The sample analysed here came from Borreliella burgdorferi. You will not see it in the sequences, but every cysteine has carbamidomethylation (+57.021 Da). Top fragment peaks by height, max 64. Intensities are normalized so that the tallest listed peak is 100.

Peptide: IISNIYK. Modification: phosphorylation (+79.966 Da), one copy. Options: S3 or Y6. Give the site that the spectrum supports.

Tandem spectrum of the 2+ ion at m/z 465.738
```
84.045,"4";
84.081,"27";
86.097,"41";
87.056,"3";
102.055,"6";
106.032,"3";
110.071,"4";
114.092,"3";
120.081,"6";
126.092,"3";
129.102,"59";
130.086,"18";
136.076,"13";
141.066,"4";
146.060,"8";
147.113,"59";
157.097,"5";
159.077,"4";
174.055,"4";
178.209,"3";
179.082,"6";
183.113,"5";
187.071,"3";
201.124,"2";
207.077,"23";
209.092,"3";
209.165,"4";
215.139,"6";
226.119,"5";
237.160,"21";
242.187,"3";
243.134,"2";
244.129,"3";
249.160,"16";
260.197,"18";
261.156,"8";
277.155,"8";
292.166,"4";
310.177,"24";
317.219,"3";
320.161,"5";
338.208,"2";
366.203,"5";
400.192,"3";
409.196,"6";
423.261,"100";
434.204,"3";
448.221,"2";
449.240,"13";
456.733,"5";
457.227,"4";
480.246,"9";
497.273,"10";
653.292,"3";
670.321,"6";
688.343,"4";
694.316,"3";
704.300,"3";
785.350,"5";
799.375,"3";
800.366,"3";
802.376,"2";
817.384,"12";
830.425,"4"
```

The answer is S3, corresponding to IIS[Phospho]NIYK. Ion(s) y2 at 310.177 and y3 at 423.261: match for S3, no match for Y6.

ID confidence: secure
Fragment assignments: 84.081 is K-NH3 immonium | 86.097 is L/I immonium | 87.056 is N immonium | 129.102 is y1-H2O | 130.086 is y1-NH3 | 136.076 is Y immonium | 147.113 is y1 | 209.165 is b2-H2O | 249.160 is internal IY-CO | 277.155 is internal IY | 292.166 is y2-H2O | 310.177 is y2 | 400.192 is y6-H2O²⁺ | 409.196 is y6²⁺ | 423.261 is y3 | 456.733 is precursor-H2O²⁺ | 457.227 is precursor-NH3²⁺ | 704.300 is y5 | 799.375 is y6-H2O | 800.366 is y6-NH3 | 817.384 is y6